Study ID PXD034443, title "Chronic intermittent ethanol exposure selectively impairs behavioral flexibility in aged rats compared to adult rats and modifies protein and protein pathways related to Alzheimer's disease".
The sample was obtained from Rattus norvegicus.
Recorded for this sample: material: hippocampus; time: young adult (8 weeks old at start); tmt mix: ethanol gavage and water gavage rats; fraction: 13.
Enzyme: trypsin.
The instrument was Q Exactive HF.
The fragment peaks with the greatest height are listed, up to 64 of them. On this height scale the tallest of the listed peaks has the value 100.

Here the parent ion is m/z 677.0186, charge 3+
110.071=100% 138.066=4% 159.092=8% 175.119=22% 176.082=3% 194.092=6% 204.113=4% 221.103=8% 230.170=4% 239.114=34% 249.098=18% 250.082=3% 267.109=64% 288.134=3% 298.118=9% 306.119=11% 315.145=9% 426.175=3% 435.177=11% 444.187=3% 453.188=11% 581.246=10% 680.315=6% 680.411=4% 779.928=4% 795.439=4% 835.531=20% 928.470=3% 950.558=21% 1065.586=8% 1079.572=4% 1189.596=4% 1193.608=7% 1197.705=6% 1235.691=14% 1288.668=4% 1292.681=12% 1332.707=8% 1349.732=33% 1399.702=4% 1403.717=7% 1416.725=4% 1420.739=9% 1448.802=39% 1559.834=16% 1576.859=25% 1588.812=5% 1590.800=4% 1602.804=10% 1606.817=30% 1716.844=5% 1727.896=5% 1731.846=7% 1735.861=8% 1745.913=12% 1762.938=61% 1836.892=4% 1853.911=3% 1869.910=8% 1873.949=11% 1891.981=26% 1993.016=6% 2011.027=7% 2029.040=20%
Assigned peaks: immonium H = 110.071 | immonium W = 159.092 | y1 = 175.119 | a2 = 239.114 | b2-H2O = 249.098 | b2 = 267.109 | WQ internal = 315.145 | EWQ-H2O internal = 426.175 | b3-H2O = 435.177 | EWQ internal = 444.187 | b3 = 453.188 | b4 = 581.246 | b5 = 680.315 | y11-H2O++ = 779.928 | y4 = 835.531 | y5 = 950.558 | y6 = 1065.586 | y8 = 1235.691 | y9-NH3 = 1332.707 | y9 = 1349.732 | y10 = 1448.802 | y11-NH3 = 1559.834 | y11 = 1576.859 | y12-NH3 = 1745.913 | y12 = 1762.938 | y13 = 1891.981 | p = 2029.040
Peptide: HEWQVNGLDDIK[TMTpro]DR
Conf.: very high
Mods: a TMTpro tag on K12 | Precursor error: -0.5 ppm | Explained intensity: 72% | Cleavages seen: 10 of 13 | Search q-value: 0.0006